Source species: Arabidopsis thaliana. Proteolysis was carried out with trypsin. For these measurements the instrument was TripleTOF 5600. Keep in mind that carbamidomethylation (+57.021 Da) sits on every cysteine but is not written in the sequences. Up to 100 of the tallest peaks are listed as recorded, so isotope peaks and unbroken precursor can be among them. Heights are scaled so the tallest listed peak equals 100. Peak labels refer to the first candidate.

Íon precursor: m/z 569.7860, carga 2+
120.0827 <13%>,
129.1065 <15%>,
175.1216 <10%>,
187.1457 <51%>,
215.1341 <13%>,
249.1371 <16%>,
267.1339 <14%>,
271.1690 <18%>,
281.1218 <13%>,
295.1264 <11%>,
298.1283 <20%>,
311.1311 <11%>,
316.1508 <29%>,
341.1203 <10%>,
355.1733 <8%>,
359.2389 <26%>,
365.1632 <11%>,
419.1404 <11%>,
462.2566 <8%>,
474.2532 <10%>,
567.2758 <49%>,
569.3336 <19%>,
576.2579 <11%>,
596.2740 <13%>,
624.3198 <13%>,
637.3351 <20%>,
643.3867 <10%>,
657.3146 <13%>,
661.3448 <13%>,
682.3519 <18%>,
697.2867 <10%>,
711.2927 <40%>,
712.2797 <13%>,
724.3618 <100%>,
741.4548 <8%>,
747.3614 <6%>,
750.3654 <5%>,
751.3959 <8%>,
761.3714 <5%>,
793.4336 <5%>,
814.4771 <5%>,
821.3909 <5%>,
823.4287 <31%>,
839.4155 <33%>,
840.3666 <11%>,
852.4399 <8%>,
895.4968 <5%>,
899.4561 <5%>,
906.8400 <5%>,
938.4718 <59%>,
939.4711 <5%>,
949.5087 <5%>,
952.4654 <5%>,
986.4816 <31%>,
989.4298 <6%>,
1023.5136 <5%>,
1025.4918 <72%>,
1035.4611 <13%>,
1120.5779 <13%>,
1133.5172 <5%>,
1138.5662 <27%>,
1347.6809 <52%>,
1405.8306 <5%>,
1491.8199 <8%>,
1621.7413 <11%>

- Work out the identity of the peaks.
  175.1216	y1
316.1508	b3
359.2389	y3
637.3351	y5
724.3618	y6
823.4287	y7
938.4718	y8
939.4711	y8 isotope
1025.4918	y9

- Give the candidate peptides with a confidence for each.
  {"ISDVSYDALR": "good"}

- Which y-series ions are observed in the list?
  y1, y3, y5, y6, y7, y8 and y9.